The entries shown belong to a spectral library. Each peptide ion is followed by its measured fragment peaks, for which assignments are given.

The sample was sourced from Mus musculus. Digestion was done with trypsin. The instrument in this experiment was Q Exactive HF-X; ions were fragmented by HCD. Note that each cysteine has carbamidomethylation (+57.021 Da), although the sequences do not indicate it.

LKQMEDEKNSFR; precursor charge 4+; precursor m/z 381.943
101.071	11	imm Q
102.055	17	imm E
104.053	13	imm M
110.072	22	?
120.081	13	imm F
129.103	100	?
130.087	11	?
136.076	16	?
143.118	15	?
147.113	17	?
171.113	10	?
173.129	22	?
175.119	18	y1
185.165	50	?
190.054	11	?
199.181	15	?
213.087	9	?
213.161	14	?
216.802	28	?
240.135	13	?
242.187	10	b2
303.916	11	?
326.183	13	y5^2
350.206	10	?
373.183	9	b6^2
390.704	24	y6^2
409.219	21	y3
416.700	22	?
448.218	20	y7^2
465.553	12	?
466.236	25	?
471.224	11	y11^3
503.732	18	y8-H2O^2
522.779	10	?
523.265	44	y4
538.232	13	?
563.262	10	?
574.355	12	?
633.298	19	?
832.393	19	?
ID confidence: 99%

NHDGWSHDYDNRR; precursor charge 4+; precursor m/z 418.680
101.071	6	?
102.055	7	?
110.072	43	imm H
120.081	9	?
129.103	19	?
130.065	12	?
136.076	6	imm Y
159.092	12	imm W
175.119	21	y1
197.167	6	?
215.860	34	?
215.885	10	?
223.136	100	y3^2
235.082	14	b2-NH3
252.110	12	b2
291.625	7	?
303.939	25	?
305.835	10	?
325.816	10	y7^3
338.188	6	?
354.828	7	y8^3
362.179	19	y5^2
390.420	8	?
392.915	6	?
410.169	22	?
410.419	12	?
414.426	16	parent-NH3^4
444.252	8	?
458.249	66	?
474.201	6	y11^3
488.223	18	y7^2
506.790	14	?
522.737	6	y8-H2O^2
531.739	24	y8^2
552.941	6	?
557.200	6	?
557.709	6	?
582.634	7	?
597.203	8	?
616.317	8	?
ID confidence: 98%